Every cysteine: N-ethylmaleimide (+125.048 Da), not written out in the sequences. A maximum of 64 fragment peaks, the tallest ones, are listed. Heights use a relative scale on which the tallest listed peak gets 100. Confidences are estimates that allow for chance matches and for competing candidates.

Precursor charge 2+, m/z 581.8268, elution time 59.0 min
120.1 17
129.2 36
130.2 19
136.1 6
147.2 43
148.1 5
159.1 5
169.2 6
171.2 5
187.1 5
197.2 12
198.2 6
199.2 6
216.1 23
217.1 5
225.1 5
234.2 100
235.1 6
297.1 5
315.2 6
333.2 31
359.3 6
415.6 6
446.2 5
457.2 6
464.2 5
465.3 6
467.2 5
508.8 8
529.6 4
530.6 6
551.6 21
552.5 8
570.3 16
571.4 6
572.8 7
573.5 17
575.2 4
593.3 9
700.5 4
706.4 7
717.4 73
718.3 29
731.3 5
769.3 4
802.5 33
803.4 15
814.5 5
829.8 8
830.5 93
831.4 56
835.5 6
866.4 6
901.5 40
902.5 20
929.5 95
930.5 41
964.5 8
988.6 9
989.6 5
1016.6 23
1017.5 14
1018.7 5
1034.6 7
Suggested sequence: [Acetyl]-REELFIVSK
Conf.: 80%
Other possibilities: anything else [20%]
Measured neutral mass: 1161.639 Da
Fragment ions: y(1) = 147.2, y(2) = 234.2, y(3) = 333.2, y(4) = 446.2, y(5) = 593.3, y(6) = 706.4, y(7) = 835.5, y(8) = 964.5, b(1) = 199.2, b(3) = 457.2, b(4) = 570.3, b(5) = 717.4, b(6) = 830.5, b(7) = 929.5, b(8) = 1016.6, y(1)-H2O = 129.2, y(2)-H2O = 216.1, y(3)-H2O = 315.2, a(1) = 171.2, a(8) = 988.6, prec-H2O^2 = 572.8, immonium F = 120.1, b(4)+i = 571.4, b(5)+i = 718.3, b(6)+i = 831.4, b(7)+i = 930.5, b(8)+i = 1017.5

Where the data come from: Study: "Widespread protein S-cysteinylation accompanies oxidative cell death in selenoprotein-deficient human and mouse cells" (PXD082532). Organisms in this study: Homo sapiens and Mus musculus. Recorded for this sample: extract: in-gel tryptic digest. The digest was prepared with trypsin. Instrument used: Orbitrap Fusion Lumos. Fragmentation used: HCD. Low-resolution MS/MS; allow 0.5 m/z on fragment masses.